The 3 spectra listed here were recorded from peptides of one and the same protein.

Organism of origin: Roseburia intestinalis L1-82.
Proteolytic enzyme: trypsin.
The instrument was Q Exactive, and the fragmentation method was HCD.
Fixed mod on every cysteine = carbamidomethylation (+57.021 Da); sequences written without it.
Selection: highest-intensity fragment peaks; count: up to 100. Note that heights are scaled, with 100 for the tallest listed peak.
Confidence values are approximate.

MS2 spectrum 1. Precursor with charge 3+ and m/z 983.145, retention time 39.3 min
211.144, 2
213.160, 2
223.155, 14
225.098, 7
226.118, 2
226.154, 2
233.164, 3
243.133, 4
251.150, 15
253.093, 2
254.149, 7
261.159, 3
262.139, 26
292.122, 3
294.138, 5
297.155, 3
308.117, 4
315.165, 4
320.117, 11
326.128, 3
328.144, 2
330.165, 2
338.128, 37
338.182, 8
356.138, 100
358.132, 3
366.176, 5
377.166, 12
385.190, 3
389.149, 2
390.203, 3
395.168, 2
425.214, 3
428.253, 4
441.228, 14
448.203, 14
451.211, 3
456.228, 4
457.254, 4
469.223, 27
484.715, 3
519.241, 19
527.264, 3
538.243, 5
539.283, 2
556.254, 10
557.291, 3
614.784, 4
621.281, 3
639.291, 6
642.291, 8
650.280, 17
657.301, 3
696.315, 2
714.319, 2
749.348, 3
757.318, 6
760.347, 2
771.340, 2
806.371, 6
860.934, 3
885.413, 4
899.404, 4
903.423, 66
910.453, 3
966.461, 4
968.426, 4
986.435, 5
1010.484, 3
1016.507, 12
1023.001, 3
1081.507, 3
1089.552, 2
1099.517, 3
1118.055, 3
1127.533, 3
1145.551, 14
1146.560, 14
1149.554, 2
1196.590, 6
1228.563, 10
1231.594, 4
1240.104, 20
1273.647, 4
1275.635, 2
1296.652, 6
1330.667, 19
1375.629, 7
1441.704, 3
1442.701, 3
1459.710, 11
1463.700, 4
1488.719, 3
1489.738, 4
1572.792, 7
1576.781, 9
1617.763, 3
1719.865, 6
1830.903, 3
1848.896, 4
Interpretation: MSHISTGGGASLEFLEGKELPGVMAADDK (prob. 0.99)
Explained peaks:
262.139	y2
377.166	y3
448.203	y4
519.241	y5
650.280	y6
749.348	y7
806.371	y8
903.423	y9
1016.507	y10
1145.551	y11
1273.647	y12
1330.667	y13
1459.710	y14
1572.792	y15
1719.865	y16
1848.896	y17
1196.590	y24^2
1240.104	y25^2
1296.652	y26^2
910.453	y27^3
356.138	b3
469.223	b4
556.254	b5
657.301	b6
714.319	b7
771.340	b8
899.404	b10
986.435	b11
1099.517	b12
1228.563	b13
614.784	b13^2
1375.629	b14
1488.719	b15
1617.763	b16
966.461	b19^2
1023.001	b20^2
366.176	y7-H2O^2
885.413	y9-H2O
1127.533	y11-H2O
1441.704	y14-H2O
1830.903	y17-H2O
1231.594	y25-NH3^2
338.128	b3-H2O
451.211	b4-H2O
538.243	b5-H2O
639.291	b6-H2O
696.315	b7-H2O
968.426	b11-H2O
484.715	b11-H2O^2
1081.507	b12-H2O
328.144	a3
441.228	a4
211.144	int(LP)
223.155	int(HI-CO)
225.098	int(SH)
233.164	int(FL-CO)
243.133	int(LE)
251.150	int(HI)
254.149	int(PGV)
261.159	int(FL)
297.155	int(EGK-H2O)
315.165	int(EGK)
330.165	int(SLE)
338.182	int(SHI)
385.190	int(PGVM)
389.149	int(MAAD)
390.203	int(LEF)
425.214	int(SHIS)
428.253	int(LEGK)
456.228	int(PGVMA)
527.264	int(PGVMAA)
1146.560	y11 M+1
1442.701	y14-H2O M+1

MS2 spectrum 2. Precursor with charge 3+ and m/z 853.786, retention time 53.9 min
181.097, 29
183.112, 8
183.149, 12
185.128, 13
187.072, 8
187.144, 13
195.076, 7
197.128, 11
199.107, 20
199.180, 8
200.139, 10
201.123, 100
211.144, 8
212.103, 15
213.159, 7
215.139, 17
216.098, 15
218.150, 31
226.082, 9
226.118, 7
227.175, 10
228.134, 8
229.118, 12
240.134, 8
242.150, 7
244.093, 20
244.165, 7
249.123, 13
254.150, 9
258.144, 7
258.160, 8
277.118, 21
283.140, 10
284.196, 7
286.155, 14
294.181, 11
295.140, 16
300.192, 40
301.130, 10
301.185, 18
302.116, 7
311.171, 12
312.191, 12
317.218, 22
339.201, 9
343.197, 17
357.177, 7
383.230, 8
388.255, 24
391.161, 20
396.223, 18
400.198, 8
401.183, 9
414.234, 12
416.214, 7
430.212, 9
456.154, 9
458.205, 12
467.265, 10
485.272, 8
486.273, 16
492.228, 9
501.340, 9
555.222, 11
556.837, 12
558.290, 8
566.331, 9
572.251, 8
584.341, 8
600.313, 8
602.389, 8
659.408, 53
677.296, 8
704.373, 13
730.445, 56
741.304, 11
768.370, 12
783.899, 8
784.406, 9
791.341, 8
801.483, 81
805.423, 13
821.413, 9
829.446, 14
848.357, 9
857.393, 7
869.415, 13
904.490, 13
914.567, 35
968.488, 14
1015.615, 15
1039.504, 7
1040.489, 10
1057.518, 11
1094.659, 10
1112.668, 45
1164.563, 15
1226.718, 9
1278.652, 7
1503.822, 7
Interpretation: TVVWNGPM(+15.99)GVFENPTLAAGTIAVAK (prob. 0.99)
Explained peaks:
218.150	y2
317.218	y3
388.255	y4
501.340	y5
602.389	y6
659.408	y7
730.445	y8
801.483	y9
914.567	y10
1015.615	y11
1112.668	y12
556.837	y12^2
1226.718	y13
201.123	b2
300.192	b3
486.273	b4
600.313	b5
1057.518	b10
200.139	y2-H2O
1094.659	y12-H2O
183.112	b2-H2O
1039.504	b10-H2O
1040.489	b10-NH3
181.097	int(PT-H2O)
185.128	int(LA)
187.144	int(TL-CO)
197.128	int(TL-H2O)
199.107	int(PT)
212.103	int(NP)
215.139	int(TL)
216.098	int(EN-CO)
226.082	int(EN-H2O)
242.150	int(AVA)
244.093	int(EN)
249.123	int(FE-CO)
258.160	int(VW-CO)
277.118	int(FE)
284.196	int(IAV)
286.155	int(VW)
294.181	int(PTL-H2O)
301.130	int(WN)
302.116	int(GPM(+15.99))
312.191	int(PTL)
343.197	int(AGTI)
383.230	int(PTLA)
391.161	int(FEN)
400.198	int(VWN)
401.183	int(PM(+15.99)GV)
677.296	int(PM(+15.99)GVFE)

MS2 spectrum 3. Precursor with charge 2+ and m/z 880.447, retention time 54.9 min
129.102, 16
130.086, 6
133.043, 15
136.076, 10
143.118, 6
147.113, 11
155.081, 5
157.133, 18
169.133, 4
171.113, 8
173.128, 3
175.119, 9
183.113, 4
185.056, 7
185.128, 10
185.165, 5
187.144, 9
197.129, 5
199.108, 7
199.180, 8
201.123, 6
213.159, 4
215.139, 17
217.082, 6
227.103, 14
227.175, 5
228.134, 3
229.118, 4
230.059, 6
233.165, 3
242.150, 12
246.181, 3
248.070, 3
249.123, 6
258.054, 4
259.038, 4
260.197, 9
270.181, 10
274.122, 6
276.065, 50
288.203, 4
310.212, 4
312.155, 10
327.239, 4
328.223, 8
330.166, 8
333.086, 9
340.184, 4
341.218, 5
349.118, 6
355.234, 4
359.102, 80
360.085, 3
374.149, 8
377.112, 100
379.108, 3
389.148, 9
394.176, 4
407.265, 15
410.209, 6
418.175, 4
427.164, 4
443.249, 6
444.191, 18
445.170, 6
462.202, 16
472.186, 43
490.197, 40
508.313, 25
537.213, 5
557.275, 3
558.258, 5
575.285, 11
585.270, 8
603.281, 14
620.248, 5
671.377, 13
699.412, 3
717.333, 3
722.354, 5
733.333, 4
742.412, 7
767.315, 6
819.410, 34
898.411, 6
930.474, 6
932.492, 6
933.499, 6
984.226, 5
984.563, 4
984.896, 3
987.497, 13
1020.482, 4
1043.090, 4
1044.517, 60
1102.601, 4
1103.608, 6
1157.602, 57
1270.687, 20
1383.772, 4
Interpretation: CDTLIIGGGMAYTFLK (prob. 0.99)
Explained peaks:
147.113	y1
260.197	y2
407.265	y3
508.313	y4
671.377	y5
742.412	y6
930.474	y8
987.497	y9
1044.517	y10
1157.602	y11
1270.687	y12
1383.772	y13
276.065	b2
377.112	b3
490.197	b4
603.281	b5
129.102	y1-H2O
130.086	y1-NH3
258.054	b2-H2O
359.102	b3-H2O
472.186	b4-H2O
585.270	b5-H2O
133.043	a1
248.070	a2
349.118	a3
462.202	a4
575.285	a5
143.118	int(IG-CO)
171.113	int(IG)
187.144	int(TL-CO)
197.129	int(TL-H2O)
199.180	int(LI-CO)
215.139	int(TL)
217.082	int(DT)
227.175	int(LI)
228.134	int(IGG)
249.123	int(TF)
310.212	int(TLI-H2O)
312.155	int(DTL-H2O)
328.223	int(TLI)
330.166	int(DTL)
341.218	int(IIGG)
443.249	int(DTLI)
136.076	imm. Y

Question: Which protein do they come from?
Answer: Phosphoglycerate kinase (pgk, C7GDN2).

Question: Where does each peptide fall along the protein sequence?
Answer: CDTLIIGGGMAYTFLK (222-237), TVVWNGPMGVFENPTLAAGTIAVAK (326-350), MSHISTGGGASLEFLEGKELPGVMAADDK (379-407).

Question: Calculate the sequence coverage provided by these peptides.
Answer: Covered residues: 70/407 (17%).